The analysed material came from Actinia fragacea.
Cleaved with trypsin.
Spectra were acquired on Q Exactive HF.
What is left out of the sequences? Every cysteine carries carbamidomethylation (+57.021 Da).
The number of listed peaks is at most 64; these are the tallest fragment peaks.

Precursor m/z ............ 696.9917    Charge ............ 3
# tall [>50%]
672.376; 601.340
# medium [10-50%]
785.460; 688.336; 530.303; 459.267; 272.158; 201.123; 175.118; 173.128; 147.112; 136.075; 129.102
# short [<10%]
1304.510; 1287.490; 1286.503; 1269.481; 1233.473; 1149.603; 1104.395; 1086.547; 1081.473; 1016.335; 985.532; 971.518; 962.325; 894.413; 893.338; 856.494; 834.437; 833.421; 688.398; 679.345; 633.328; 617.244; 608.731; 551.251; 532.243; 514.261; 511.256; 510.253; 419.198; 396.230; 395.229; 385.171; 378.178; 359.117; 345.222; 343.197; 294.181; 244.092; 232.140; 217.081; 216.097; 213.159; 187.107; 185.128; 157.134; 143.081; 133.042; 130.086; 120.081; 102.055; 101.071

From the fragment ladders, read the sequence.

The neutral mass calculated from the precursor m/z 696.9917 and charge 3+ is 2087.953 Da.

y series from the C-terminal end, starting value H2O + H+ (19.018):
y1 175.118: +156.100 = R
y2 232.140: +57.022 = G
y3 345.222: +113.082 = L/I
y4 459.267: +114.045 = N
y5 530.303: +71.036 = A
y6 601.340: +71.037 = A
y7 672.376: +71.036 = A
y8 785.460: +113.084 = L/I
y9 856.494: +71.034 = A
y10 971.518: +115.024 = D
y11 1086.547: +115.029 = D
Step from the final y ion to the whole peptide (MH+): 1002.41 = a gap (residues unknown)

b ions: N-terminus first, starting mass one proton (1.007):
b2 201.123: +200.116 = a gap, perhaps L/I + S, or T + V
b3 272.158: +71.035 = A
b4 343.197: +71.039 = A
b6 514.261: +171.064 = a gap, perhaps G + N
b 1233.473: +719.212 = a gap (residues unknown)
b 1304.510: +71.037 = A

b 514.261 plus y 1086.547 differs from the neutral mass plus two protons by 489.16 = a gap (residues unknown)

What the steps support is {200.116}AA{171.064}{489.16}DDALAAANLGR; they leave the rest open. L stands for leucine or isoleucine, which have the same mass.

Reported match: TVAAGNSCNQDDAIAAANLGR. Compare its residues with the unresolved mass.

200.116 Da is TV, whose residues add up to 200.116.
171.064 Da is GN, whose residues add up to 171.064.
489.16 Da is SC(cam)NQ, whose residues add up to 489.164.
The peptide's calculated mass is 2087.965 Da.

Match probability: 90%
Annotated peaks: immonium Q 101.071 | immonium C(cam) 133.042 | int(AA) 143.081 | int(AI-CO) 157.134 | a2+ 173.128 | y1+ 175.118 | int(AI) 185.128 | b2+ 201.123 | int(QD-CO) 216.097 | y2+ 232.140 | int(QD) 244.092 | b3+ 272.158 | b4+ 343.197 | y3+ 345.222 | int(QDD) 359.117 | y4+ 459.267 | b6+ 514.261 | y5+ 530.303 | y6+ 601.340 | y7+ 672.376 | y8+ 785.460 | y9+ 856.494 | y10+ 971.518 | y11+ 1086.547 | b12+ 1233.473 | b13-H2O+ 1286.503 | b13-NH3+ 1287.490 | b13+ 1304.510